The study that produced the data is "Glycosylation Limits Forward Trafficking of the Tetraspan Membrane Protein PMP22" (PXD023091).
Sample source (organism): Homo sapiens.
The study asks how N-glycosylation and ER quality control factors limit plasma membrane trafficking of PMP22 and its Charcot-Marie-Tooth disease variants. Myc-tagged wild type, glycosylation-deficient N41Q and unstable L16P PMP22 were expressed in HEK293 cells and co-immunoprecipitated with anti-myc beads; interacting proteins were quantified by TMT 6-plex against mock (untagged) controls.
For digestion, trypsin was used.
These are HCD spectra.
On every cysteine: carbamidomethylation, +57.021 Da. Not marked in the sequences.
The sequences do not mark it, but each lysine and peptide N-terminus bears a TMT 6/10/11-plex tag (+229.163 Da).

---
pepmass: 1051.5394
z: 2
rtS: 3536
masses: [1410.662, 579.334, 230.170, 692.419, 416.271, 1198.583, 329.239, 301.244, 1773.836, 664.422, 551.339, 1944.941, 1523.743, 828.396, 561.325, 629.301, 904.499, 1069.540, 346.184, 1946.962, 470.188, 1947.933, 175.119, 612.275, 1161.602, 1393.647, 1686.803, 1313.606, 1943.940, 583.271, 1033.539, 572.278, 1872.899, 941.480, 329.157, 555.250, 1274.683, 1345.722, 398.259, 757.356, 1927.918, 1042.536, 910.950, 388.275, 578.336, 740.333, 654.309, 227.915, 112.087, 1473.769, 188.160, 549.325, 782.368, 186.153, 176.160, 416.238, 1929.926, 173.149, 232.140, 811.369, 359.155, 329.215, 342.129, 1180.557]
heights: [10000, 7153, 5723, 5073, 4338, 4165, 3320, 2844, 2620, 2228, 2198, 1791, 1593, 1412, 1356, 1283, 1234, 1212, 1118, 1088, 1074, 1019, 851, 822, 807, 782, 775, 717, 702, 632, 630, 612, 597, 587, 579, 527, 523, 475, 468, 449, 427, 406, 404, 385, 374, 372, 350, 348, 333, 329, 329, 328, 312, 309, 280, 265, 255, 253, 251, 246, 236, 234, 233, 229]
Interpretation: VSYIPDEQIAQGPENGR
Conf.: almost certain
Close rivals: none
PTMs: only the fixed ones; Chemical formula: C88[13C]4H145N24[15N]O31; Calculated mass: 2101.0643 Da; Share of listed intensity explained: 88%; Bond coverage: 15 of 16; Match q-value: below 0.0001; Source protein: Insulin-like growth factor 2 mRNA-binding protein 1 (IGF2BP1, Q9NZI8); Species: Homo sapiens; Neutral mass: 2101.064 Da; Order taken from the database: P13-E14
Peak identities: 112.087 immonium R-NH3 | 175.119 y1 | 230.170 whole tag | 232.140 y2 | 301.244 a1 | 329.157 y3-NH3 | 329.239 b1 | 342.129 internal PDE | 346.184 y3 | 388.275 a2 | 398.259 b2-H2O | 416.271 b2 | 470.188 internal PDEQ | 551.339 a3 | 555.250 y5-NH3 | 561.325 b3-H2O | 572.278 y5 | 579.334 b3 | 583.271 internal PDEQI | 612.275 y6-NH3 | 629.301 y6 | 654.309 internal PDEQIA | 664.422 a4 | 692.419 b4 | 740.333 y7-NH3 | 757.356 y7 | 811.369 y8-NH3 | 828.396 y8 | 904.499 b6 | 941.480 y9 | 1033.539 b7 | 1042.536 precursor-H2O(2+) | 1069.540 y10 | 1161.602 b8 | 1198.583 y11 | 1274.683 b9 | 1313.606 y12 | 1345.722 b10 | 1393.647 y13-NH3 | 1410.662 y13 | 1473.769 b11 | 1523.743 y14 | 1686.803 y15 | 1773.836 y16